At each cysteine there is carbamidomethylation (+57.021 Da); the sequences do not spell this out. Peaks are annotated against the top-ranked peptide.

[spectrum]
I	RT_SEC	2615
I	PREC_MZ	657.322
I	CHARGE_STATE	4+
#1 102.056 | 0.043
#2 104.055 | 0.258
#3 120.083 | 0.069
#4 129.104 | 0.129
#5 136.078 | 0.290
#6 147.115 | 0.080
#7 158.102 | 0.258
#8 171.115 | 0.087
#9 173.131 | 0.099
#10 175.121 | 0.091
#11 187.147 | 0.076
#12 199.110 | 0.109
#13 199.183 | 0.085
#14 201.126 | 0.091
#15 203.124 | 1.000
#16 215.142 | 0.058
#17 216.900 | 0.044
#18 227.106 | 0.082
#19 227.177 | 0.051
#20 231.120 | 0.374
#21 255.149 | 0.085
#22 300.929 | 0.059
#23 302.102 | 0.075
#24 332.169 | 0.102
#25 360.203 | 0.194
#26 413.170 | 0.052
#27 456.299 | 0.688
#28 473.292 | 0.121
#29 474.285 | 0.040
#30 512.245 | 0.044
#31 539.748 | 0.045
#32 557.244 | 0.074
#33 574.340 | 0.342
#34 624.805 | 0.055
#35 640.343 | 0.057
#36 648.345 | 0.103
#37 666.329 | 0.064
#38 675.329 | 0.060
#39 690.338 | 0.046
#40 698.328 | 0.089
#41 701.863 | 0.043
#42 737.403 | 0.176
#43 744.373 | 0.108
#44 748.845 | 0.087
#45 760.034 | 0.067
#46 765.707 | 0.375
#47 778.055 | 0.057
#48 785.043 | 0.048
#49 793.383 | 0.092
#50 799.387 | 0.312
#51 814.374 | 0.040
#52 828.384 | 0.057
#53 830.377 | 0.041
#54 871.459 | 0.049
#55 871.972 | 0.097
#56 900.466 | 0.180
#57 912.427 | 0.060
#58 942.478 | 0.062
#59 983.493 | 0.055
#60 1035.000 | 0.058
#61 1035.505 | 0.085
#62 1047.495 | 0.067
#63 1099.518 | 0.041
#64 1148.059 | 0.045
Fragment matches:
- 102.056: imm(E)
- 104.055: imm(M)
- 136.078: imm(Y)
- 171.115: int. GL
- 173.131: int. VT-CO
- 175.121: y1
- 187.147: int. TI-CO
- 199.110: int. TP
- 201.126: int. VT
- 203.124: a2
- 215.142: int. TI
- 227.106: int. PE
- 231.120: b2
- 332.169: b3
- 360.203: y3
- 413.170: int. PEGE
- 473.292: y4
- 512.245: int. PEGEV
- 574.340: y5
- 690.338: y18+++
- 737.403: y6
- 765.707: y20+++
- 799.387: y21+++
- 828.384: y14++
- 900.466: y7
- 1035.000: y18++
- 1035.505: y18++ M+1
- 1047.495: y8
- 1099.518: y19++
- 1148.059: y20++
Best match: MVTPEGEVKGEHDGLM(ox)YYTIGQR - 0.99
Elemental formula: C113H176N30O38S2
Bond coverage: 12 of 22
From protein: tRNA-specific 2-thiouridylase MnmA (mnmA, A0AAW9K9J1)
Position in protein: 227-249
Organism: Carnobacterium maltaromaticum
Order not shown by the fragments: M1-V2, G6-K9, G10-L15, G21-Q22

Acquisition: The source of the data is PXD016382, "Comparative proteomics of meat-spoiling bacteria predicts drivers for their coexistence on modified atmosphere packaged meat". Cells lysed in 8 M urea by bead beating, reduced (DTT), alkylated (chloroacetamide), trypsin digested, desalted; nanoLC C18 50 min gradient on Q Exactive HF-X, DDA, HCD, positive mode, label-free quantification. Sample conditions: material: bacterial cells; medium: meat simulation medium; time: exponential growth phase. The protease used was trypsin. Fragmentation: HCD; instrument: Q Exactive HF-X.